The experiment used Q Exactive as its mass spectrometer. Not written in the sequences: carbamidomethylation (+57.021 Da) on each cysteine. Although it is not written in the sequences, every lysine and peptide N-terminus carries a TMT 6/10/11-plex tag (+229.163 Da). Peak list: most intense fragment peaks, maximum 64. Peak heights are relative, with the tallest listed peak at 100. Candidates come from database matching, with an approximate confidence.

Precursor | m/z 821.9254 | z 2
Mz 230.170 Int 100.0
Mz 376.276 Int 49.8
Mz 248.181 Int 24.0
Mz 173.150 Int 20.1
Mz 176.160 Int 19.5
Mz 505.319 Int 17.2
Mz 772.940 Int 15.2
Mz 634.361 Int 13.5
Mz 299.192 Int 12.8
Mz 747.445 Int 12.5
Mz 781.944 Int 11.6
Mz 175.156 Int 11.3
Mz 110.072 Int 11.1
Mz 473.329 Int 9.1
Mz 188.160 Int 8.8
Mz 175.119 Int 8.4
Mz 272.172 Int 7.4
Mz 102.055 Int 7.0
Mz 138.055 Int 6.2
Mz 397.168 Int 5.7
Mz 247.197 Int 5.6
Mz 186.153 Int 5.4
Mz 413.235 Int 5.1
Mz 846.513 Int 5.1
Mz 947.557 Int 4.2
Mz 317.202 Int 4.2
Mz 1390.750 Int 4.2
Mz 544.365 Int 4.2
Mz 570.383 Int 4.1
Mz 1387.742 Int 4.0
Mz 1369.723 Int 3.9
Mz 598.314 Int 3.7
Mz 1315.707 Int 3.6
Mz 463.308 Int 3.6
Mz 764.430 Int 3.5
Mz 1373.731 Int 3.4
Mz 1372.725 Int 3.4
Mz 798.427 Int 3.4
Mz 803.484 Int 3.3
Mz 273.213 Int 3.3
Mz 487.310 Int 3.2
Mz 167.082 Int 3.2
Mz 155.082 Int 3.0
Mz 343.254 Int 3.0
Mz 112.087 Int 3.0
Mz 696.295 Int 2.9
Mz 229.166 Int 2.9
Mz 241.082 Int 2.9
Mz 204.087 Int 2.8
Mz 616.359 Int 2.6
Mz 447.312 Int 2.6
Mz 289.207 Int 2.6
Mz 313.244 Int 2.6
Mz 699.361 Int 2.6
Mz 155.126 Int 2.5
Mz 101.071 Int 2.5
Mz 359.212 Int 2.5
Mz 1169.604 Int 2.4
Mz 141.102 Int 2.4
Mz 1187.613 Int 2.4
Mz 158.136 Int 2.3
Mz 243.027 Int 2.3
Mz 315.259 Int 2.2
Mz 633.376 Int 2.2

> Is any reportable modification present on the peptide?
Yes, specifically phosphorylation on S1.

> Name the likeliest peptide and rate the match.
* S[+79.9663]NGQTVIEEK: 99%

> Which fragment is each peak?
immonium Q: 101.071
immonium E: 102.055
tag ion: 230.170
y1: 376.276
b1: 397.168
b2-98: 413.235
y2-18: 487.310
y2: 505.319
b4-98: 598.314
y3-18: 616.359
y3: 634.361
b4: 696.295
b5-98: 699.361
y4: 747.445
precursor-98^2: 772.940
b6-98: 798.427
y5: 846.513
y6: 947.557
b9-98: 1169.604

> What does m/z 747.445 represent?
At m/z 747.445: y4, corresponding to the last 4 residues (IEEK), charge 1+.

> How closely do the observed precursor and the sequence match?
Theoretical m/z 821.9263; mass error -1.1 ppm.

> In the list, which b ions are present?
b1 and b4.

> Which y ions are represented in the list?
y1, y2, y3, y4, y5 and y6.